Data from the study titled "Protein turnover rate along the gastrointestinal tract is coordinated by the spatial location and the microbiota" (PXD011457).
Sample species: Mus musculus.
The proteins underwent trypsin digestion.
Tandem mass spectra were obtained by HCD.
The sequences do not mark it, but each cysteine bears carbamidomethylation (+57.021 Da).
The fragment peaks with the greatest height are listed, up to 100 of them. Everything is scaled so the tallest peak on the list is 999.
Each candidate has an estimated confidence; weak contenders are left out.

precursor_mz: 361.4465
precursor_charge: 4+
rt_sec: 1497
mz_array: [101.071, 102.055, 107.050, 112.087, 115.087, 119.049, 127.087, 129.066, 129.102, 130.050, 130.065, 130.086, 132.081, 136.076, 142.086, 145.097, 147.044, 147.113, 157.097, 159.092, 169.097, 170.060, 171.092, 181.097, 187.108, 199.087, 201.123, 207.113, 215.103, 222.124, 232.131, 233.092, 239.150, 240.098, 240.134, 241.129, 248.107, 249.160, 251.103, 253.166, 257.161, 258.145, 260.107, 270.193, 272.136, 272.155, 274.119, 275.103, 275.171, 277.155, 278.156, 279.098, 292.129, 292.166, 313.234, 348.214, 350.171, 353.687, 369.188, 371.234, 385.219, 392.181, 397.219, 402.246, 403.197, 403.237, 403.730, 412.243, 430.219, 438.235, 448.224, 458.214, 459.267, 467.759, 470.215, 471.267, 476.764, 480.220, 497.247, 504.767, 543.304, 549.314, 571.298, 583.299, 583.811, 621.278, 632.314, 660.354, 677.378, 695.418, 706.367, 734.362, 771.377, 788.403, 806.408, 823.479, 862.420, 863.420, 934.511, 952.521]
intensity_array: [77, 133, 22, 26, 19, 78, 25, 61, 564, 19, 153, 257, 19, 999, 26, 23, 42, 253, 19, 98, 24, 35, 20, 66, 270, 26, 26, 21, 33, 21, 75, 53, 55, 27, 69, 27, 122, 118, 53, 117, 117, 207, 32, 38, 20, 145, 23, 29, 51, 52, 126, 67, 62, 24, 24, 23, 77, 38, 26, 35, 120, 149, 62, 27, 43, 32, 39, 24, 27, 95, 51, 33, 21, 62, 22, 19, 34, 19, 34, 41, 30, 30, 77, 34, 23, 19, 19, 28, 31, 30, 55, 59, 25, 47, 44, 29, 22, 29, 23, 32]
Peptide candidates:
#1 IYDVEQTRYKK - firm, 99%
Modified residues: none
Formula: C65H103N17O20
Intensity explained: 43%
Bond coverage: 6 of 10
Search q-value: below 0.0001
Residues the ladder does not order: I1-Y2, T7-K10
Fragment matches: y1 (147.113), y5 (695.418), y5^2+ (348.214), y6 (823.479), y6^2+ (412.243), y7 (952.521), y7^2+ (476.764), y9^2+ (583.811), b2 (277.155), b3 (392.181), y1-H2O (129.102), y1-NH3 (130.086), y6-H2O^2+ (403.237), y6-NH3^2+ (403.730), y7-H2O (934.511), y7-H2O^2+ (467.759), a2 (249.160), internal-TRYK (549.314), Imm-Q (101.071), Imm-E (102.055), Imm-R-NH3 (112.087), Imm-Y (136.076)